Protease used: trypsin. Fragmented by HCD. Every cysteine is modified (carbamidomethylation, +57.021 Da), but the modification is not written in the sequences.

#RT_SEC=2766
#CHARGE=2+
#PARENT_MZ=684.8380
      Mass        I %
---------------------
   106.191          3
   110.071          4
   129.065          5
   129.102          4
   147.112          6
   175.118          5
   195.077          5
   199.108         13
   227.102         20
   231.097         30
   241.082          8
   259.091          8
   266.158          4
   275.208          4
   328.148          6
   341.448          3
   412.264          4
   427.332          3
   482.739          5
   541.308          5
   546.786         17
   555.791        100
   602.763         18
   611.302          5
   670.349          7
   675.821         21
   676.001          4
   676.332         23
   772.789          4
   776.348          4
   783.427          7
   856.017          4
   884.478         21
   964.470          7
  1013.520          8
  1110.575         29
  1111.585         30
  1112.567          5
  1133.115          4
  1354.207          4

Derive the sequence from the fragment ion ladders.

The precursor at m/z 684.8380, charge 2+, has a neutral mass of 1367.661 Da.

y series (read from the C-terminus; start 19.018, water plus a proton):
y1 147.112: +128.094 = K
y2 275.208: +128.096 = K
y3 412.264: +137.056 = H
y4 541.308: +129.044 = E
y5 670.349: +129.041 = E
y6 783.427: +113.078 = L/I
y7 884.478: +101.051 = T
y8 1013.520: +129.042 = E
y9 1110.575: +97.055 = P
Gap between the last y ion and the whole peptide (MH+): 258.09 = tentatively E + E

Putting the steps together: <258.09>PETLEEHKK. This is not a full sequence. L is written for L/I.

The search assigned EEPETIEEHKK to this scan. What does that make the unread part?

258.09 = EE (calculated 258.085)
Whole peptide: calculated 1367.657 Da, measured 1367.661.

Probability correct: 99%
Ion assignments:
555.791,y9++
231.097,a2
1111.585,y9 iso1
1110.575,y9
884.478,y7
675.821,precursor-H2O++
227.102,EP internal
546.786,y9-H2O++
199.108,EP-CO internal
259.091,b2
1013.520,y8
241.082,b2-H2O
783.427,y6
670.349,y5
147.112,y1
328.148,a3
541.308,y4
611.302,y10-H2O++
275.208,y2
129.102,y1-H2O
266.158,HK internal
110.071,H immonium
412.264,y3